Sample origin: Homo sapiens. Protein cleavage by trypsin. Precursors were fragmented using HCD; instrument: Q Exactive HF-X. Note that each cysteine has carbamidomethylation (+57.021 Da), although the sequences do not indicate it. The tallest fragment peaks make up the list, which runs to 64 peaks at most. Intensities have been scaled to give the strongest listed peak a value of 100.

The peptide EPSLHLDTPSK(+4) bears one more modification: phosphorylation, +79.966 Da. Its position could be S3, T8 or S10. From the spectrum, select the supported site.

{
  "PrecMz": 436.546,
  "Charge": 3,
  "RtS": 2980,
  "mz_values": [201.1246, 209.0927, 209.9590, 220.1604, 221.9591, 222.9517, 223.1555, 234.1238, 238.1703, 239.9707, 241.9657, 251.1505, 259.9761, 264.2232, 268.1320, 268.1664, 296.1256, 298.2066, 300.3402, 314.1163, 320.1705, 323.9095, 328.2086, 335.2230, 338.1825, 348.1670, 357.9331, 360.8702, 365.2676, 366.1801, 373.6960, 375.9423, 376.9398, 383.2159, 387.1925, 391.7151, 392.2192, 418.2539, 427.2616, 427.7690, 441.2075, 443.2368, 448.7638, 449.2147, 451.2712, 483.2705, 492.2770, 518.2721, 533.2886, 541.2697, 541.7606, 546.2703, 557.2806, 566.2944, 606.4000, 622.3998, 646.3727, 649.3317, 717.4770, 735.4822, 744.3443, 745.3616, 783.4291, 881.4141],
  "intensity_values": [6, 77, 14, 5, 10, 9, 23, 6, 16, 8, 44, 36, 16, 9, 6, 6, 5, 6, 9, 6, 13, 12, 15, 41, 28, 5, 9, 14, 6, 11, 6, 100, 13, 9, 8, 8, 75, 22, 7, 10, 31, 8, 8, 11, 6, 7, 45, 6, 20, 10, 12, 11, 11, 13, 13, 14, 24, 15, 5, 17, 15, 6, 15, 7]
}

The modification lies on T8, hence EPSLHLDT(ph)PSK(+4). The ion evidence from y2 at 238.1703 and y3 at 335.2230 matches a modified T8 and not a modification on S10. The observation of y7^2 at 441.2075, y6 at 744.3443 and y7 at 881.4141 is consistent with T8 and inconsistent with S3.

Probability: 99%
Ion assignments:
* 238.1703 = y2 +SK(+4)
* 335.2230 = y3 +P
* 744.3443 = y6 +LDT(ph)
* 881.4141 = y7 +H
* 441.2075 = y7^2
* 541.2697 = y9^2 +SL
* 220.1604 = y2-H2O
* 418.2539 = y4-H3PO4
* 533.2886 = y5-H3PO4
* 646.3727 = y6-H3PO4
* 783.4291 = y7-H3PO4
* 392.2192 = y7-H3PO4^2
* 448.7638 = y8-H3PO4^2
* 492.2770 = y9-H3PO4^2
* 209.0927 = b2-H2O
* 296.1256 = b3-H2O
* 546.2703 = b5-H2O
* 201.1246 = SL internal
* 223.1555 = LH-CO internal
* 251.1505 = LH internal
* 320.1705 = SLH-H2O internal
* 338.1825 = SLH internal
* 366.1801 = HLD internal